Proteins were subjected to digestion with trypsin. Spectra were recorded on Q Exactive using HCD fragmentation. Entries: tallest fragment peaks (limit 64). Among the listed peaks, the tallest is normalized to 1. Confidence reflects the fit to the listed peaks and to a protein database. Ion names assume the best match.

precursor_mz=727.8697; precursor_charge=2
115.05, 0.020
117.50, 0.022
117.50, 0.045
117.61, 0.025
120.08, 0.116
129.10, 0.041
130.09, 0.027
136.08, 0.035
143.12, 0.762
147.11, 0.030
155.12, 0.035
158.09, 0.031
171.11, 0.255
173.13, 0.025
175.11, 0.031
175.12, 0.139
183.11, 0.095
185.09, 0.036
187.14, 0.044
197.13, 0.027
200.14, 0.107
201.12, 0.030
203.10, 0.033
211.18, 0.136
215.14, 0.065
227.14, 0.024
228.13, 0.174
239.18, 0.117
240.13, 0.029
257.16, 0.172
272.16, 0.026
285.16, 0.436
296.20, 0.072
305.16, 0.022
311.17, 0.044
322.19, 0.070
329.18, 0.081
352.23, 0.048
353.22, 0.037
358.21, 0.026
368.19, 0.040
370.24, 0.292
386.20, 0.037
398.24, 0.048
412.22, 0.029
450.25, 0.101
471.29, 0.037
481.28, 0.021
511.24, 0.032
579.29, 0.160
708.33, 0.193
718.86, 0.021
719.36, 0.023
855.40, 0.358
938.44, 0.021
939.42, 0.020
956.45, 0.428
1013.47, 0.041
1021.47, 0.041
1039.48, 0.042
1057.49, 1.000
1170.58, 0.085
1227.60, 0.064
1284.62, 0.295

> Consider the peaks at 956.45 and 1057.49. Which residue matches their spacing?
A gap of 101.04 fits threonine (T), residue mass 101.05.

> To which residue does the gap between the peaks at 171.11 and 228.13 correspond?
The residue matching the gap of 57.02 is glycine (G), residue mass 57.02.

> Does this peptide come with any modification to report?
Nope.

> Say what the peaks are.
175.12 -> y1 +R; 322.19 -> y2 +F; 450.25 -> y3 +Q; 579.29 -> y4 +E; 708.33 -> y5 +E; 855.40 -> y6 +F; 956.45 -> y7 +T; 1057.49 -> y8 +T; 1170.58 -> y9 +I; 1227.60 -> y10 +G; 1284.62 -> y11 +G; 171.11 -> b2 +GI; 228.13 -> b3 +G; 285.16 -> b4 +G; 398.24 -> b5 +I; 158.09 -> y1-NH3; 305.16 -> y2-NH3; 938.44 -> y7-H2O; 939.42 -> y7-NH3; 1039.48 -> y8-H2O; 481.28 -> b6-H2O; 143.12 -> a2; 200.14 -> a3; 257.16 -> a4; 370.24 -> a5; 718.86 -> precursor-H2O^2; 719.36 -> precursor-NH3^2; 115.05 -> internal GG; 175.11 -> internal TT-CO; 185.09 -> internal TT-H2O; 187.14 -> internal IT-CO; 197.13 -> internal IT-H2O; 203.10 -> internal TT; 215.14 -> internal IT; 272.16 -> internal GIT; 329.18 -> internal GGIT; 120.08 -> F immonium

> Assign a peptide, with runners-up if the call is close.
GIGGITTFEEQFR (near certain)

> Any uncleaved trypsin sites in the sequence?
None present.

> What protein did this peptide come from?
3-oxoacyl-[acyl-carrier-protein] synthase 2 (Cthe_0932, A3DDY7, Acetivibrio thermocellus), residues 107 to 119.

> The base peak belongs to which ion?
mz=1057.49; ion=y8; description=the last 8 residues (TTFEEQFR), charge 1+